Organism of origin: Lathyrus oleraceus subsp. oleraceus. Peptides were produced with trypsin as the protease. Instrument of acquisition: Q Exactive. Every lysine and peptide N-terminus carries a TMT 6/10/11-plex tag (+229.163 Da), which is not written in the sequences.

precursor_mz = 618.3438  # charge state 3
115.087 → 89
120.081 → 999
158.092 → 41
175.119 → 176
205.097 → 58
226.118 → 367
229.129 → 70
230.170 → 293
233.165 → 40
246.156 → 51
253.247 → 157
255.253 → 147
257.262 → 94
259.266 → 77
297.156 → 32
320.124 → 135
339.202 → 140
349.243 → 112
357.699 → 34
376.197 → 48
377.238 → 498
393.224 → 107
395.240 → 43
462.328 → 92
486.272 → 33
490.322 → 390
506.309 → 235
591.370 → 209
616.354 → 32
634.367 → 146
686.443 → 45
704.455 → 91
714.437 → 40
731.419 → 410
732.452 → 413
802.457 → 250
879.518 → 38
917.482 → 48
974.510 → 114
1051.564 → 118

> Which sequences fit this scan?
1. FIEIFGDAPQLFAR, high, 99%

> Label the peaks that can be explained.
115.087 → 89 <none>
120.081 → 999 <Imm-F>
158.092 → 41 <y1-NH3>
175.119 → 176 <y1>
205.097 → 58 <internal FG>
226.118 → 367 <internal PQ>
229.129 → 70 <y2-NH3>
230.170 → 293 <cleaved tag>
233.165 → 40 <none>
246.156 → 51 <y2>
253.247 → 157 <none>
255.253 → 147 <none>
257.262 → 94 <none>
259.266 → 77 <none>
297.156 → 32 <internal APQ>
320.124 → 135 <internal FGD>
339.202 → 140 <internal PQL>
349.243 → 112 <a1>
357.699 → 34 <y6-NH3++>
376.197 → 48 <y3-NH3>
377.238 → 498 <b1>
393.224 → 107 <y3>
395.240 → 43 <none>
462.328 → 92 <a2>
486.272 → 33 <internal PQLF>
490.322 → 390 <b2>
506.309 → 235 <y4>
591.370 → 209 <a3>
616.354 → 32 <none>
634.367 → 146 <y5>
686.443 → 45 <none>
704.455 → 91 <a4>
714.437 → 40 <b4-H2O>
731.419 → 410 <y6>
732.452 → 413 <b4>
802.457 → 250 <y7>
879.518 → 38 <b5>
917.482 → 48 <y8>
974.510 → 114 <y9>
1051.564 → 118 <b7>

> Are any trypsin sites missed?
No missed sites.